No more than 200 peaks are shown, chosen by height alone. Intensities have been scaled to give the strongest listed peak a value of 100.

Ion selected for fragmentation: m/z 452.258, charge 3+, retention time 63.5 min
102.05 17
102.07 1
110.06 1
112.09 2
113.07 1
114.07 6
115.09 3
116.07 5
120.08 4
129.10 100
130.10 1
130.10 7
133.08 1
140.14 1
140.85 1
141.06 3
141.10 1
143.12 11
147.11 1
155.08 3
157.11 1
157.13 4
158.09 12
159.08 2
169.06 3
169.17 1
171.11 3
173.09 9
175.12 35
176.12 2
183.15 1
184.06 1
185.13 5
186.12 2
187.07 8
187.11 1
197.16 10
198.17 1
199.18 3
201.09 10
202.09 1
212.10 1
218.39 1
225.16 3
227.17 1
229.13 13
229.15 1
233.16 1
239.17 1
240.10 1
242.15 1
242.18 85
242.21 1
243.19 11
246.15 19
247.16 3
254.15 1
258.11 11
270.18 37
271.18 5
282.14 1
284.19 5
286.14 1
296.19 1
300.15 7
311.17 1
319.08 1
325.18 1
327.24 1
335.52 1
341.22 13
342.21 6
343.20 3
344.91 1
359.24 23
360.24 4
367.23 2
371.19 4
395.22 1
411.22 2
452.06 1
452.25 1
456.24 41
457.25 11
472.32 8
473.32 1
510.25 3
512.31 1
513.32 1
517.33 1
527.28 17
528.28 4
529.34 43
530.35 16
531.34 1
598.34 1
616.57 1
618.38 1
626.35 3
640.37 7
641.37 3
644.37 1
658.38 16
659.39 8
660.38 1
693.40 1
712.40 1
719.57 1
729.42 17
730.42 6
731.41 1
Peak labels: 102.05 imm(E) | 112.09 imm(R-NH3) | 129.10 a1+ | 130.10 a1+ isotope | 143.12 AV-CO internal | 157.11 y1-H2O+ | 157.13 IA-CO internal | 158.09 y1-NH3+ | 159.08 AD-CO internal | 171.11 AV internal | 173.09 AE-CO internal | 175.12 y1+ | 176.12 y1+ isotope | 185.13 IA internal | 187.07 AD internal | 199.18 LI-CO internal | 201.09 AE internal | 202.09 AE internal isotope | 227.17 LI internal | 229.13 y2-NH3+ | 242.18 a2+ | 243.19 a2+ isotope | 246.15 y2+ | 247.16 y2+ isotope | 258.11 ADA internal | 270.18 b2+ | 271.18 b2+ isotope | 284.19 GLI internal | 286.14 DAV internal | 300.15 IAD internal | 341.22 b3+ | 342.21 y3-NH3+ | 359.24 y3+ | 360.24 y3+ isotope | 371.19 IADA internal | 456.24 b4+ | 457.25 b4+ isotope | 472.32 y4+ | 473.32 y4+ isotope | 512.31 y5-NH3+ | 527.28 b5+ | 528.28 b5+ isotope | 529.34 y5+ | 530.35 y5+ isotope | 531.34 y5+ 2nd isotope | 626.35 b6+ | 640.37 y6-H2O+ | 641.37 y6-H2O+ isotope | 658.38 y6+ | 659.39 y6+ isotope | 729.42 y7+ | 730.42 y7+ isotope
Possible identities:
- [+57.0215]-VIADAVAEGLIAR | 75%

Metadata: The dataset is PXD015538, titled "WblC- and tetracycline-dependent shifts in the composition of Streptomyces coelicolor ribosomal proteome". The sample was taken from Streptomyces coelicolor A3(2). Conditions of this sample: strain: A3(2); material: 70S ribosome fraction; genotype: wild type; treatment: untreated. Proteins were subjected to digestion with trypsin. The spectra come from Q Exactive, and fragmentation was by HCD.